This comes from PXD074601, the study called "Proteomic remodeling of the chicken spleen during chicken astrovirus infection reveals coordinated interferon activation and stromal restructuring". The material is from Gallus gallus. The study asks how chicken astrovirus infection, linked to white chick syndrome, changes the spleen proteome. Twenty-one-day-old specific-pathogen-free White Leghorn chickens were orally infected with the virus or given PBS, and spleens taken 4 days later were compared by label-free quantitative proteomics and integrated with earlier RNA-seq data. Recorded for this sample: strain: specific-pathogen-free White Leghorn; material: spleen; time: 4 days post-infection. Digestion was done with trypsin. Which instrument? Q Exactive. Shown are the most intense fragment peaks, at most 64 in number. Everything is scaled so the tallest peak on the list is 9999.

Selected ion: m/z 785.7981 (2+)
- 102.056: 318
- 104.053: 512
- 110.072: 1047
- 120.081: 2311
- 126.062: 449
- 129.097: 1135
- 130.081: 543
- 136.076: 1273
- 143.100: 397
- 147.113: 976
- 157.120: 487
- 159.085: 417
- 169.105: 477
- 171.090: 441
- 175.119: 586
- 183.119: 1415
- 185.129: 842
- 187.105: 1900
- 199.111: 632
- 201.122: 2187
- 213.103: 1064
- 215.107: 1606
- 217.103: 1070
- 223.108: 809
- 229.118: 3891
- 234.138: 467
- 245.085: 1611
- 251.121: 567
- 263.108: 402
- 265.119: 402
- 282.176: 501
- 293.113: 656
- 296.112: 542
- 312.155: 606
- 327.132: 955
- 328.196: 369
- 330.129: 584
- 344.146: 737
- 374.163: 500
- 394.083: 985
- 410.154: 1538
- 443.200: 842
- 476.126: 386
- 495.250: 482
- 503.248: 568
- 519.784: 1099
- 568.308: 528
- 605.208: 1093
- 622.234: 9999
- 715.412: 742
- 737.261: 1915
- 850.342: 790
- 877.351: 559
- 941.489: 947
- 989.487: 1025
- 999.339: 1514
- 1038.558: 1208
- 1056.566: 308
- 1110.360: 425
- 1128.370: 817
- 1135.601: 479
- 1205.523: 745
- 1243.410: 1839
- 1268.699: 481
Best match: LDVDEC(+45.99)LDPDNC(+45.99)K
Reliability: 99%
Mods: methylthio (MMTS) blocking on C6 and methylthio (MMTS) blocking on C12
Molecular formula: C61H99N15O25S4
Calculated mass: 1569.5819 Da
Precursor error: -0.2 ppm
Matched intensity: 44%
Protein match: Fibrillin-1 (FBN1, A0A8V0ZDK1)
Organism: Gallus gallus
Stretches of unproven order: L1-D2, D4-E5, P9-D10
Peak identities: 622.23 y5 | 229.12 b2 | 201.12 a2 | 737.26 y6 | 1243.41 y10 | 410.15 y3 | 999.34 y8 | 605.21 y5-17 | 147.11 y1 | 327.13 int(PDN) | 850.34 y7 | 344.15 int(VDE) | 330.13 int(DVD) | 296.11 y2 | 476.13 int(PDNC(+45.99)) | 102.06 imm. E